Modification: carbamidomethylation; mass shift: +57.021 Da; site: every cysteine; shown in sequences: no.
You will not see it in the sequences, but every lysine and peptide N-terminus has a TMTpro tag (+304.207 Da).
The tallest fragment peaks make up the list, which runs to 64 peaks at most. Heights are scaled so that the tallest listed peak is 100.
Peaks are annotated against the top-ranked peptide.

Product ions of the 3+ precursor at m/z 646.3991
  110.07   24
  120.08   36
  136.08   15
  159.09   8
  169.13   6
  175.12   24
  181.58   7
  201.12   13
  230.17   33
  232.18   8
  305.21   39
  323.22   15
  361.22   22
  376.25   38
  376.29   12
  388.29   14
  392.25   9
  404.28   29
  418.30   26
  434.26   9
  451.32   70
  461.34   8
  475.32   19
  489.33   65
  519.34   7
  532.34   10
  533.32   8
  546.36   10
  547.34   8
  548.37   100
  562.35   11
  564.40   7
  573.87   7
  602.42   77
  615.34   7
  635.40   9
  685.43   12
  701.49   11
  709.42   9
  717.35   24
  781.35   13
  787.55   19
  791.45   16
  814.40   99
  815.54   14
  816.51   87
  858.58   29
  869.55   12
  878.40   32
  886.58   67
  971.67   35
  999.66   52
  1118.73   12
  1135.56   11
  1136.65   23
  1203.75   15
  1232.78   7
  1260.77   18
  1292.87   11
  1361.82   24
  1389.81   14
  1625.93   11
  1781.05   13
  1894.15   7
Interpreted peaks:
y1 +K: 451.32
y2 +P: 548.37
y5 +GGE: 791.45
b5: 815.54
b6 +A: 886.58
b7 +L: 999.66
b8++ +F: 573.87
b9 +G: 1203.75
b10 +G: 1260.77
b11 +E: 1389.81
b4-NH3: 685.43
b6-NH3: 869.55
a5: 787.55
a6: 858.58
a7: 971.67
a10: 1232.78
a11: 1361.82
Imm-F: 120.08
tag ion: 305.21
Call: RGLALALFGGEPK, 99%
PTMs: only the fixed ones; Molecular formula: C77[13C]14H151N19[15N]4O22; Calculated monoisotopic mass: 1936.1755 Da; Precursor mass error: -0.0 ppm; Matched intensity: 39%; Backbone bonds with an ion: 8 of 12; Source protein: DNA replication licensing factor MCM2 (Mcm2, P97310); Protein positions: 493-505; Protein's organism: Mus musculus; Measured neutral mass: 1936.175 Da

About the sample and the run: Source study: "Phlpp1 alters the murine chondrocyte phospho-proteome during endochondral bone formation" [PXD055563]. Species of origin: Mus musculus. Recorded for this sample: material: chondrocytes; extract: total protein (unenriched); fraction: 02. Protease used: trypsin. Acquired on Orbitrap Fusion Lumos.